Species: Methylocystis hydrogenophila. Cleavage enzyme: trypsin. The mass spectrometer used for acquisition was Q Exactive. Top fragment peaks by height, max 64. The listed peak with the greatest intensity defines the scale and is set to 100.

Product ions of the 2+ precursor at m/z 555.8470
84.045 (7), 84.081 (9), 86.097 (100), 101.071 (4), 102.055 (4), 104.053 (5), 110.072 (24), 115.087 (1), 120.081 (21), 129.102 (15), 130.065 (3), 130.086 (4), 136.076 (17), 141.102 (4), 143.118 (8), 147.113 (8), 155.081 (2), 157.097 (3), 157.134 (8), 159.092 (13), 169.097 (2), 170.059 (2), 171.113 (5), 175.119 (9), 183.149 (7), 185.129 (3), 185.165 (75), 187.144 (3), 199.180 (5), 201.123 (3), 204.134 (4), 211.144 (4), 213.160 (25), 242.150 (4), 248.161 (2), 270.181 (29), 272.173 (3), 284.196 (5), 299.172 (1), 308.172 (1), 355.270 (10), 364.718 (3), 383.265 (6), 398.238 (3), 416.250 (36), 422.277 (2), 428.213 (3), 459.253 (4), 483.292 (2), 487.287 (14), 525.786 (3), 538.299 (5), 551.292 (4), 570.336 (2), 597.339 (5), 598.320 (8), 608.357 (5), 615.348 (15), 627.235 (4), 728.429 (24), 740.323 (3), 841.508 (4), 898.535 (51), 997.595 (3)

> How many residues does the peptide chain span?
11 residues.

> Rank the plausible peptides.
LVGLIQAPATK (high)

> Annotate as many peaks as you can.
* 86.097 = imm. L/I
* 185.165 = a2
* 898.535 = y9
* 416.250 = y4
* 270.181 = b3
* 213.160 = b2
* 728.429 = y7
* 129.102 = y1-H2O
* 615.348 = y6
* 487.287 = y5
* 355.270 = a4
* 84.081 = imm. K-NH3
* 143.118 = internal GL-CO
* 147.113 = y1
* 598.320 = y6-NH3
* 84.045 = imm. Q-NH3
* 383.265 = b4
* 171.113 = internal GL
* 284.196 = internal GLI
* 597.339 = y6-H2O
* 242.150 = internal IQ
* 141.102 = internal AP-CO
* 841.508 = y8
* 130.086 = y1-NH3
* 101.071 = imm. Q
* 997.595 = y10
* 364.718 = y7^2
* 157.097 = internal VG
* 398.238 = y4-H2O
* 169.097 = internal AP
* 248.161 = y2
* 299.172 = y6-H2O^2